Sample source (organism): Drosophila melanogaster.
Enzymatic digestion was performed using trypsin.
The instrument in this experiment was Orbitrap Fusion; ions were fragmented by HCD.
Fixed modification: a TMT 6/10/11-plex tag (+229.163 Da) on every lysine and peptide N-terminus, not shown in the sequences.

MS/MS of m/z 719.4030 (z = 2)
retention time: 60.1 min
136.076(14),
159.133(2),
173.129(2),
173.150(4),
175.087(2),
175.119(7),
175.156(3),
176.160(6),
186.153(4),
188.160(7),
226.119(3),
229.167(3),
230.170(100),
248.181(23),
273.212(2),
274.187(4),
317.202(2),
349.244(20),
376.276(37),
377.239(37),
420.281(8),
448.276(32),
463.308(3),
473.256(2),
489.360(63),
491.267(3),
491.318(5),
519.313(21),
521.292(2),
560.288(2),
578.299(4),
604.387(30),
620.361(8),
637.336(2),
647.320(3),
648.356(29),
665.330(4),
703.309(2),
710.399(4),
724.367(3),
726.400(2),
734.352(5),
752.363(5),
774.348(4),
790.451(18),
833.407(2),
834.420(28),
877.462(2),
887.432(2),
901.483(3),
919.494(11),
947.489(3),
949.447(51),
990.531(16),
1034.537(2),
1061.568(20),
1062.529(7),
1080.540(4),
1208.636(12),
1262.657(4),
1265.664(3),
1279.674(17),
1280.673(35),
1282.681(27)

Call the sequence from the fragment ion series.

The neutral mass is 1436.791 Da for the 2+ precursor at m/z 719.4030.

y series, read from the C-terminus, beginning at water plus a proton (19.018):
y1 376.276: +357.258 = K(+229.16)
y2 489.360: +113.084 = L/I
y3 604.387: +115.027 = D
y? 790.451: +186.064 = perhaps W, or A + D, or E + G (order unknown)
y? 919.494: +129.043 = E
y? 990.531: +71.037 = A
y? 1061.568: +71.037 = A
Remainder from the last y ion to MH+: 376.23 = F with the terminal +229.16

The b ions, taken from the N-terminus, build up from a proton (1.007):
b1 377.239: +376.232 = F with the terminal +229.16
b2 448.276: +71.037 = A
b3 519.313: +71.037 = A
b4 648.356: +129.043 = E
b? 834.420: +186.064 = perhaps W, or A + D, or E + G (order unknown)
b? 949.447: +115.027 = D
b? 1062.529: +113.082 = L/I
Difference between MH+ less water and the last b ion: 357.26 = K(+229.16)

These steps get as far as FAAE{186.064}DLK, leaving the gaps open. Mass does not tell L from I, so L stands for either.

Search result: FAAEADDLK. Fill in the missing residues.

The gap of 186.064 is AD, calculated 186.064.
The peptide's calculated mass is 1436.792 Da.

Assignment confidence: near certain
Labelled peaks:
230.170 → whole tag
349.244 → a1
376.276 → y1
377.239 → b1
420.281 → a2
448.276 → b2
489.360 → y2
491.318 → a3
519.313 → b3
604.387 → y3
620.361 → a4
648.356 → b4
710.399 → parent-H2O^2+
790.451 → y5
834.420 → b6
901.483 → y6-H2O
919.494 → y6
949.447 → b7
990.531 → y7
1034.537 → a8
1061.568 → y8
1062.529 → b8